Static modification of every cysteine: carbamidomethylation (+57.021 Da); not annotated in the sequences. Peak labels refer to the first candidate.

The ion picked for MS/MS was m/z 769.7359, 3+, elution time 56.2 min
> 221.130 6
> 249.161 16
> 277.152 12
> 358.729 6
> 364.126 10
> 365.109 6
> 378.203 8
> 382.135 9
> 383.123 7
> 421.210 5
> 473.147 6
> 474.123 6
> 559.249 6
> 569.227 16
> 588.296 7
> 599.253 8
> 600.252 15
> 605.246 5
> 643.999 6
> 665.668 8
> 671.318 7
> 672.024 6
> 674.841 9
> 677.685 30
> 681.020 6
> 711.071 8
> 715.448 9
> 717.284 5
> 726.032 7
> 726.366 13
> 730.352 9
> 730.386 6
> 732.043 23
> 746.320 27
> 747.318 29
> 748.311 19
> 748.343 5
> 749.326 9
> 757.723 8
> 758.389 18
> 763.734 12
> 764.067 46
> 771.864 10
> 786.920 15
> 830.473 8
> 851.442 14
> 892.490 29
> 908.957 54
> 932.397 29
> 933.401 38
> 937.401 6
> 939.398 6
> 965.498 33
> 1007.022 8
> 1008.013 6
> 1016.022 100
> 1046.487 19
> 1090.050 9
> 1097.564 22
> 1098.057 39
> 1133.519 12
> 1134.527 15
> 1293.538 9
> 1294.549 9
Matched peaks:
| m/z | ion |
|---|---|
| 249.161 | a2 |
| 277.152 | b2 |
| 378.203 | b3 |
| 643.999 | y16^3 |
| 677.685 | y17^3 |
| 715.448 | y6 |
| 730.352 | b12-H2O^2 |
| 730.386 | y12^2 |
| 732.043 | y18^3 |
| 763.734 | p-H2O^3 |
| 786.920 | y13^2 |
| 830.473 | y7 |
| 851.442 | y14^2 |
| 908.957 | y15^2 |
| 965.498 | y16^2 |
| 1007.022 | y17-H2O^2 |
| 1016.022 | y17^2 |
| 1097.564 | y18^2 |
| 1098.057 | y18^2 M+1 |
Best candidate: IYTLDEIREENTDKELIGR
Confidence in the match: 99%
Not ruled out: n/a
PTMs: none
Theoretical neutral mass: 2306.1754 Da
Intensity explained: 44%
Cleavages seen: 9 of 18
Order not fixed by the main ion series: R8-T12, K14-R19

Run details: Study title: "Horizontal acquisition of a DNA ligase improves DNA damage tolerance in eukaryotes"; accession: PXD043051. The sample was taken from Adineta vaga. Proteins were proteolysed with trypsin. Spectrometer: timsTOF Pro.